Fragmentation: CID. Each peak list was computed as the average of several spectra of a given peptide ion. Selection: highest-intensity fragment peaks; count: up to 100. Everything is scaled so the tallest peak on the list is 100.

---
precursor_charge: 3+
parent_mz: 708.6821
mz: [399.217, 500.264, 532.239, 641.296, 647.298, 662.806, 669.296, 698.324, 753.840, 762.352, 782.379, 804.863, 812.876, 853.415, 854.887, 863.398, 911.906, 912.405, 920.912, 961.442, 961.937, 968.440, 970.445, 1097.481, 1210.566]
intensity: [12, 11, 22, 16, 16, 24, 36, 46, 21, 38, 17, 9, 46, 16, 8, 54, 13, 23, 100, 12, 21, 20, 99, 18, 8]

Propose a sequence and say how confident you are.
AIVDTTQANLEDALHNENR [0.99]

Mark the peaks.
399.22 -> b4; 500.26 -> b5; 532.24 -> y4; 647.30 -> y17+++; 662.81 -> y11++; 669.30 -> y5; 698.32 -> y12++; 753.84 -> y13-NH3++; 762.35 -> y13++; 782.38 -> y6; 812.88 -> y14++; 853.42 -> y7; 854.89 -> y15-NH3++; 863.40 -> y15++; 911.91 -> y16-H2O++; 912.41 -> y16-NH3++; 920.91 -> y16++; 961.44 -> y17-H2O++; 961.94 -> y17-NH3++; 968.44 -> y8; 970.45 -> y17++; 1097.48 -> y9; 1210.57 -> y10